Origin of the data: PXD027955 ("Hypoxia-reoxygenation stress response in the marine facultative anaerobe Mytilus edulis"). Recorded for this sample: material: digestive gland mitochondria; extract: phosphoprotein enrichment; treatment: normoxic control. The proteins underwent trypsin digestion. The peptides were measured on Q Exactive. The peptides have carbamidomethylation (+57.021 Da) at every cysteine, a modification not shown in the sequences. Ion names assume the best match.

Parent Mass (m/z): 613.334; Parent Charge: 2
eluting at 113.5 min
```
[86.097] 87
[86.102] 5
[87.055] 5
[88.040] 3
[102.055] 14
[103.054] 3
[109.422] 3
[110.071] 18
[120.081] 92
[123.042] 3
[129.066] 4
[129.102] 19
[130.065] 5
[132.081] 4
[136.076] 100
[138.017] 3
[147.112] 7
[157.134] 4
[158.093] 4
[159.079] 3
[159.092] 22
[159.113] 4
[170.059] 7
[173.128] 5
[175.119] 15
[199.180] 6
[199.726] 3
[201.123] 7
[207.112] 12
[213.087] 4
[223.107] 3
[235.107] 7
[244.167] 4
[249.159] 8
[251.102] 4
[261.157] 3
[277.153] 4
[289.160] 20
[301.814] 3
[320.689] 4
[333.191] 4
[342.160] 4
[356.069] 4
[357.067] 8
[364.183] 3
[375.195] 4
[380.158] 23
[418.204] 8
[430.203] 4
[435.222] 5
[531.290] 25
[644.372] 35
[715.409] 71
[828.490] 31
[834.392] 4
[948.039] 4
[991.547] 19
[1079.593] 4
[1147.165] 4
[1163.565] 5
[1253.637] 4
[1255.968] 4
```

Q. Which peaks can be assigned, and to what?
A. 175.119 y1+ +R; 289.160 y3+ +GG; 418.204 y4+ +E; 531.290 y5+ +I; 644.372 y6+ +I; 715.409 y7+ +A; 828.490 y8+ +L; 991.547 y9+ +Y; 235.107 b2+ +FS; 158.093 y1-NH3+; 380.158 b3-H2O+; 207.112 a2+; 223.107 int. SY-CO; 249.159 int. YL-CO; 251.102 int. SY; 277.153 int. YL; 435.222 int. SYLA; 86.097 L/I immonium; 102.055 E immonium; 120.081 F immonium; 136.076 Y immonium

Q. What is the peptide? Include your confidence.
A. FSYLAIIEGGR (near certain)

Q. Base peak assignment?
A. m/z 136.076 is assigned as Y immonium, that is, the immonium ion of tyrosine.

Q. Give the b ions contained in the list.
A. b2.

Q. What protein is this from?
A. protein-tyrosine-phosphatase (MEDL_45482, A0A8S3TGL1), residues 281 to 291.